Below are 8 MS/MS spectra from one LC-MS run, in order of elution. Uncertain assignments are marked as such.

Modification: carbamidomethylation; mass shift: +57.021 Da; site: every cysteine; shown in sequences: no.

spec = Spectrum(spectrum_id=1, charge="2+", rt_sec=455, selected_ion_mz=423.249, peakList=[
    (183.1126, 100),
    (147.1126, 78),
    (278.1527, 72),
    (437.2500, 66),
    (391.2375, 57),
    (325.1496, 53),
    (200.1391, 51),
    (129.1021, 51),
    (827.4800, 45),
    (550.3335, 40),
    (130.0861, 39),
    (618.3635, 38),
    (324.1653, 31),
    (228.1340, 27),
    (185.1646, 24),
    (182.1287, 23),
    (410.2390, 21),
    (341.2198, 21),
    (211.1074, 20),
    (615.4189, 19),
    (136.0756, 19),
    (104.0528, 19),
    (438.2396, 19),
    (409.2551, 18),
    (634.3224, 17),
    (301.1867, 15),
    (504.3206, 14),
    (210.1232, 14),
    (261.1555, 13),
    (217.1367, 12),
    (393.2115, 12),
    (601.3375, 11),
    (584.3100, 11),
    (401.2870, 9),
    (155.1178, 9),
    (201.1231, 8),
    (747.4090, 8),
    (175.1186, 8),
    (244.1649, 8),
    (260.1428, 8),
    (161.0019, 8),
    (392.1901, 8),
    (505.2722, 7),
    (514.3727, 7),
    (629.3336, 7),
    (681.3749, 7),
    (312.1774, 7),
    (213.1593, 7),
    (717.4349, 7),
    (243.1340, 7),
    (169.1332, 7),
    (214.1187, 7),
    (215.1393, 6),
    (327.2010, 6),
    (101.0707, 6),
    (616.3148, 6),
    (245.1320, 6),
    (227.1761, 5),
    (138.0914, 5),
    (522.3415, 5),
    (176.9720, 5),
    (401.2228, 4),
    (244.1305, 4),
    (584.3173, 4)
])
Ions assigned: 147.1126 y1, 278.1527 y2, 391.2375 y3, 504.3206 y4, 618.3635 y5, 717.4349 y6, 228.1340 b2, 129.1021 y1-18, 130.0861 y1-17, 260.1428 y2-18, 601.3375 y5-17, 210.1232 b2-18, 211.1074 b2-17, 324.1653 b3-18, 325.1496 b3-17, 437.2500 b4-18, 550.3335 b5-18, 681.3749 b6-18, 101.0707 a1, 200.1391 a2, 214.1187 internal-VN, 217.1367 internal-LM-28, 227.1761 internal-IL, 245.1320 internal-LM, 327.2010 internal-VNI, 341.2198 internal-NIL, 104.0528 immonium M
Peptide call: QVNILMK 0.99

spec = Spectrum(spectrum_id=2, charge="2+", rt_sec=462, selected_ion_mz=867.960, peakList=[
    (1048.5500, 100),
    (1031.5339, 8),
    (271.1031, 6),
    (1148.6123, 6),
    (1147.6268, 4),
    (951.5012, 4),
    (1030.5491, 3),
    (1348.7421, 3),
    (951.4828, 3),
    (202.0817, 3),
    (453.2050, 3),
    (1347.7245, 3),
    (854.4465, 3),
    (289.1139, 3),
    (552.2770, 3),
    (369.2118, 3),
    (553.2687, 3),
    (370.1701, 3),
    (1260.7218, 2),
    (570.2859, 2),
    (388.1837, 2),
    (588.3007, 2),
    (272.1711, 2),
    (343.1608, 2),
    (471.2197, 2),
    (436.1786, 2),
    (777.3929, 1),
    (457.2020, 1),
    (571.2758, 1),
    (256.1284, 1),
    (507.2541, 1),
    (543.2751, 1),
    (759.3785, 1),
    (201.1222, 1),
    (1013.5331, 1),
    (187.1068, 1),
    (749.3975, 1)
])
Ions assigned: 272.1711 y2, 854.4465 y8, 951.5012 y9, 1048.5500 y10, 1147.6268 y11, 1347.7245 y13, 202.0817 b2, 289.1139 b3, 388.1837 b4, 588.3007 b6, 1030.5491 y10-18, 1031.5339 y10-17, 271.1031 b3-18, 370.1701 b4-18, 457.2020 b5-18, 570.2859 b6-18, 571.2758 b6-17, 187.1068 internal-SV, 201.1222 internal-SL
Peptide call: SNSVSLVPPGSSHTLPR 0.99

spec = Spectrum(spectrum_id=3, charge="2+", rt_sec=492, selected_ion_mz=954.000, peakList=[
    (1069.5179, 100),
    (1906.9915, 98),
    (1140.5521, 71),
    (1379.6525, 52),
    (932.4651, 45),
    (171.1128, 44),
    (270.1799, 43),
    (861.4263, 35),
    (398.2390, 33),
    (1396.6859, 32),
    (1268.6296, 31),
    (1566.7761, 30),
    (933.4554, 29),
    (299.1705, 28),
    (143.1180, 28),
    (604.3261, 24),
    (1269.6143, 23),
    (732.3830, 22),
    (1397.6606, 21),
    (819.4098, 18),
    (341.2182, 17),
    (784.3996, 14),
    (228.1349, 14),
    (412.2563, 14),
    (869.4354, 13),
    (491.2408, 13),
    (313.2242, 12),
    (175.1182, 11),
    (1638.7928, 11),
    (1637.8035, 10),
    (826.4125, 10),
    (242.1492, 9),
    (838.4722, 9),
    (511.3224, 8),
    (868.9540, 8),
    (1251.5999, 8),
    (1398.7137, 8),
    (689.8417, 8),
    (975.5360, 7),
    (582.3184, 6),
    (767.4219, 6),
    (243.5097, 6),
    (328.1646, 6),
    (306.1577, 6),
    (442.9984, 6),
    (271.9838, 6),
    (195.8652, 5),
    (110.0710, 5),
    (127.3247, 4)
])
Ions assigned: 175.1182 y1, 306.1577 y2, 491.2408 y4, 604.3261 y5, 732.3830 y6, 861.4263 y7, 932.4651 y8, 1069.5179 y9, 1140.5521 y10, 1268.6296 y11, 1396.6859 y12, 1566.7761 y14, 1637.8035 y15, 819.4098 y15^2+, 868.9540 y16^2+, 171.1128 b2, 270.1799 b3, 341.2182 b4, 398.2390 b5, 511.3224 b6, 838.4722 b9, 975.5360 b10, 1251.5999 y11-17, 1379.6525 y12-17, 689.8417 y12-18^2+, 143.1180 a2, 313.2242 a4, 1906.9915 precursor, 228.1349 internal-VAG, 242.1492 internal-IQ, 299.1705 internal-GIQ, 110.0710 immonium H, 1638.7928 y15 isotope
Peptide call: AVVAGIQQAHAEQLANMR 0.99

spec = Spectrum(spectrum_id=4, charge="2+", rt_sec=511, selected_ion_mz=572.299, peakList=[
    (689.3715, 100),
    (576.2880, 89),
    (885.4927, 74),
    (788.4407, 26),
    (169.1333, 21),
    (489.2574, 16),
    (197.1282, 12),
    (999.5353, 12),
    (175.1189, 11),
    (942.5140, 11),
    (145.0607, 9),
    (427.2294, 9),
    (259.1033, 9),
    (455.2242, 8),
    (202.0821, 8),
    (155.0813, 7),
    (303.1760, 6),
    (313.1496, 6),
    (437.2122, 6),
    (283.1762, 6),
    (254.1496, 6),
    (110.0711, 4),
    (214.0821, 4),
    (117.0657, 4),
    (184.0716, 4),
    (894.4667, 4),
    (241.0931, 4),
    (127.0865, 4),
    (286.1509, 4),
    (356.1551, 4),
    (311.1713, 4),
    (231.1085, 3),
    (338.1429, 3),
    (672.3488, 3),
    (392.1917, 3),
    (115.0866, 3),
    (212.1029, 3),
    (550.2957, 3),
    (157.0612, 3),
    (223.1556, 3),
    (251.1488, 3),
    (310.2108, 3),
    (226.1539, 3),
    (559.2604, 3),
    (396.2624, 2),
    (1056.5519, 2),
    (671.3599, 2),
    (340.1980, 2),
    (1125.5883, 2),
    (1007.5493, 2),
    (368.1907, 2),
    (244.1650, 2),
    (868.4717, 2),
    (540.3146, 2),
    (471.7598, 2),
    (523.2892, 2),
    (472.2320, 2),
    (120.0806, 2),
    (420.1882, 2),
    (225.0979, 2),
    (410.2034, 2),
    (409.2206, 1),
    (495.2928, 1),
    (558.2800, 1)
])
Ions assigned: 175.1189 y1, 303.1760 y2, 489.2574 y3, 576.2880 y4, 689.3715 y5, 788.4407 y6, 885.4927 y7, 942.5140 y8, 471.7598 y8^2+, 999.5353 y9, 1056.5519 y10, 145.0607 b2, 202.0821 b3, 259.1033 b4, 356.1551 b5, 455.2242 b6, 286.1509 y2-17, 472.2320 y3-17, 558.2800 y4-18, 559.2604 y4-17, 671.3599 y5-18, 672.3488 y5-17, 868.4717 y7-17, 184.0716 b3-18, 241.0931 b4-18, 338.1429 b5-18, 437.2122 b6-18, 550.2957 b7-18, 117.0657 a2, 231.1085 a4, 427.2294 a6, 127.0865 internal-GP-28, 155.0813 internal-GP, 169.1333 internal-PV-28, 197.1282 internal-PV, 212.1029 internal-GGP, 254.1496 internal-GPV, 310.2108 internal-PVL, 311.1713 internal-GGPV
Peptide call: SGGGPVLSWQR 0.99

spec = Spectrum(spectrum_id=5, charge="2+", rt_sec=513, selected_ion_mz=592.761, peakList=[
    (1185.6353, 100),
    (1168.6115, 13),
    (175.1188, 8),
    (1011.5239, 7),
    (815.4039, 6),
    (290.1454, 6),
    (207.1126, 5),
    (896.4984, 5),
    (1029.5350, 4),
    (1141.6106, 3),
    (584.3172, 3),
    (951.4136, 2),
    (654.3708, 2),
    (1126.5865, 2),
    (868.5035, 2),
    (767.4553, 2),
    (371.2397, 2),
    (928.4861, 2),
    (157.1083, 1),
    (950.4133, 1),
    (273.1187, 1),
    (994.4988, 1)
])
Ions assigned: 950.4133 y8, 207.1126 a2
Peptide call: SFGEDEIEMK 0.60
Another precursor seems to contribute: RTIPWLEDR [z=2] - 175.1188 y1, 290.1454 y2, 371.2397 b3, 654.3708 b5, 767.4553 b6, 815.4039 y6, 896.4984 b7, 928.4861 y7, 1011.5239 b8, 1029.5350 y8

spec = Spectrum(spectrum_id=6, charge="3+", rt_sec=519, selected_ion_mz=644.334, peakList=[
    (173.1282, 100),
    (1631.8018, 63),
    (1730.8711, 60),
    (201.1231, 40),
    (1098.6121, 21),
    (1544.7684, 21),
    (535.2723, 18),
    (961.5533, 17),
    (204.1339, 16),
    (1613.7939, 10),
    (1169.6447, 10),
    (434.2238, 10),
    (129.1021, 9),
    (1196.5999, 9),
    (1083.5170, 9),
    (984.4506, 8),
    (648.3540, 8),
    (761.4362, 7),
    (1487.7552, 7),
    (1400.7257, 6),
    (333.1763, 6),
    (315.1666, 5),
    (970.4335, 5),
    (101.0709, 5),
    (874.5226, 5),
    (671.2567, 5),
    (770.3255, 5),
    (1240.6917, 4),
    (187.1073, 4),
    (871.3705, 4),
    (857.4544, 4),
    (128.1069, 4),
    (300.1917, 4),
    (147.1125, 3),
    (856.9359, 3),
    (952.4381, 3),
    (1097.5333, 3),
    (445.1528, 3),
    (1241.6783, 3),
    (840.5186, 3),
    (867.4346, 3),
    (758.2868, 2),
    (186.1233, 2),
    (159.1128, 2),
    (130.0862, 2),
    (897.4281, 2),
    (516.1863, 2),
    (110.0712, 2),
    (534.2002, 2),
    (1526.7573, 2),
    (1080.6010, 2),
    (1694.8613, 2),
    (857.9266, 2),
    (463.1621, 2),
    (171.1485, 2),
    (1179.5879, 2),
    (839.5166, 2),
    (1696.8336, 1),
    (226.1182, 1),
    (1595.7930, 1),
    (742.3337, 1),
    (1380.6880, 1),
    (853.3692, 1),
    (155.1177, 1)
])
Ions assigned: 147.1125 y1, 204.1339 y2, 333.1763 y3, 434.2238 y4, 535.2723 y5, 648.3540 y6, 761.4362 y7, 874.5226 y8, 961.5533 y9, 1098.6121 y10, 1169.6447 y11, 1240.6917 y12, 1400.7257 y13, 1487.7552 y14, 1544.7684 y15, 1631.8018 y16, 1730.8711 y17, 201.1231 b2, 300.1917 b3, 970.4335 b10, 129.1021 y1-18, 130.0862 y1-17, 186.1233 y2-18, 187.1073 y2-17, 315.1666 y3-18, 1080.6010 y10-18, 1526.7573 y15-18, 1613.7939 y16-18, 856.9359 y17-18^2+, 952.4381 b10-18, 173.1282 a2, 110.0712 immonium H
Peptide call: TVVSGSCAAHSLLITTEGK 0.99

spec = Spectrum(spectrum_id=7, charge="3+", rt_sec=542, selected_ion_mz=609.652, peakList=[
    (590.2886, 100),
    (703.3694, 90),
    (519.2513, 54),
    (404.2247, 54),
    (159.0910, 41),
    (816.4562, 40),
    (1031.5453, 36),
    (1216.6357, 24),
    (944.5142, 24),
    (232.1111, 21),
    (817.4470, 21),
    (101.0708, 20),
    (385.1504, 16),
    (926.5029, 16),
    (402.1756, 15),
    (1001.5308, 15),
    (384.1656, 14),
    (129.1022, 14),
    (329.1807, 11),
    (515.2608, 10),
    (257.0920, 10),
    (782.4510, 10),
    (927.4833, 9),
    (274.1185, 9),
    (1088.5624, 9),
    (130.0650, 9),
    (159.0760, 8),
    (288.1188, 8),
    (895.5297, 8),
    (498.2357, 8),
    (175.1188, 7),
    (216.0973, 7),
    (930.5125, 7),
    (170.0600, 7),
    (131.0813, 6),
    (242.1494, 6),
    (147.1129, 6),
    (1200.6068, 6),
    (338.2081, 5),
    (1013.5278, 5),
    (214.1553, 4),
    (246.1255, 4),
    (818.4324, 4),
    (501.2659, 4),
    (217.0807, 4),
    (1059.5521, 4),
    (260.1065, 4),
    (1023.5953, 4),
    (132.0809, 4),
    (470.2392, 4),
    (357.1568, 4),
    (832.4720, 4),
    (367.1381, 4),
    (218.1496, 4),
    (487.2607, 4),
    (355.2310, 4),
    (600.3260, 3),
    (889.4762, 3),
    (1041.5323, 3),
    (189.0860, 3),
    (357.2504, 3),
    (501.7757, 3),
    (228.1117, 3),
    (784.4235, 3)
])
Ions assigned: 147.1129 y1, 782.4510 y7, 895.5297 y8, 1023.5953 y9, 784.4235 y14^2+, 260.1065 b2, 129.1022 y1-18, 232.1111 a2, 101.0708 immonium Q
Peptide call: CVSEQSLQLSAHLQVK 0.90

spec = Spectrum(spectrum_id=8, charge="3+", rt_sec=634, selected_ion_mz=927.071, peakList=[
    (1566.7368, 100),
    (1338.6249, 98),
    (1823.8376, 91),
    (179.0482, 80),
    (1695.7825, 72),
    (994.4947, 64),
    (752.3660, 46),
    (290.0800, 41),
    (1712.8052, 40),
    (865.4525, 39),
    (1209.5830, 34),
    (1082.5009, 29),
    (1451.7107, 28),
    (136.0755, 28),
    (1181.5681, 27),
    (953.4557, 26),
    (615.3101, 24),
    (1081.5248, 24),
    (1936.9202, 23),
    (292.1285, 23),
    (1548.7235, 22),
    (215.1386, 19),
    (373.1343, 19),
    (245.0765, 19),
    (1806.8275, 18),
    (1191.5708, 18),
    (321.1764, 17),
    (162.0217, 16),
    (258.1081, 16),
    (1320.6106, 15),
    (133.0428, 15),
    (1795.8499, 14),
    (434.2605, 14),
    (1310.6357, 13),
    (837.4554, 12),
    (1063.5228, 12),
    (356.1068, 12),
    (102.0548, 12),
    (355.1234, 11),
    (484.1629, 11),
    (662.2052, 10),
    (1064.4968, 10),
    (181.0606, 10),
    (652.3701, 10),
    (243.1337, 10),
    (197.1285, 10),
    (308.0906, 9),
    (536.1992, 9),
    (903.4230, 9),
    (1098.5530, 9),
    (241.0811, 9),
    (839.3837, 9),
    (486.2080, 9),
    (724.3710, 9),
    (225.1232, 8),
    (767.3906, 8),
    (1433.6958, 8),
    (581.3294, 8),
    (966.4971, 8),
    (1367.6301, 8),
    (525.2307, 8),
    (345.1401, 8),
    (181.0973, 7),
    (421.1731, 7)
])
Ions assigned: 179.0482 y1, 308.0906 y2, 615.3101 b5, 752.3660 b6, 865.4525 b7, 994.4947 b8, 1081.5248 b9, 1209.5830 b10, 1338.6249 b11, 1451.7107 b12, 1566.7368 b13, 1695.7825 b14, 1823.8376 b15, 1936.9202 b16, 290.0800 y2-18, 662.2052 y5-18, 1063.5228 b9-18, 1064.4968 b9-17, 1191.5708 b10-18, 1320.6106 b11-18, 1433.6958 b12-18, 1548.7235 b13-18, 839.3837 b14-18^2+, 903.4230 b15-18^2+, 724.3710 a6, 837.4554 a7, 966.4971 a8, 1310.6357 a11, 1795.8499 a15, 215.1386 internal-LE-28, 225.1232 internal-LE-18, 243.1337 internal-LE, 245.0765 internal-DE, 258.1081 internal-QE, 292.1285 internal-YQ, 345.1401 internal-ESQ, 355.1234 internal-DEQ-18, 373.1343 internal-DEQ, 421.1731 internal-YQE, 536.1992 internal-YQED, 102.0548 immonium E, 133.0428 immonium C(cam), 136.0755 immonium Y
Peptide call: TDRLEHLESQELDEQIYQEDEC 0.99

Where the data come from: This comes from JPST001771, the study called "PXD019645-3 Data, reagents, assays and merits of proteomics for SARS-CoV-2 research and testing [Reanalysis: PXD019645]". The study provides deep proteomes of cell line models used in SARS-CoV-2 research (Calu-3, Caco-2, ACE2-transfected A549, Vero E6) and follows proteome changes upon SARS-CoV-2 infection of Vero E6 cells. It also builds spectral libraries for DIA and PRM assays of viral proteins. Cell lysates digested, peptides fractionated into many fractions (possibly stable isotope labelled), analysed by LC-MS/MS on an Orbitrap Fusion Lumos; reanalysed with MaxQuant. Conditions of this sample: material: cells. Digest: trypsin. Analysis was carried out on Orbitrap Fusion Lumos.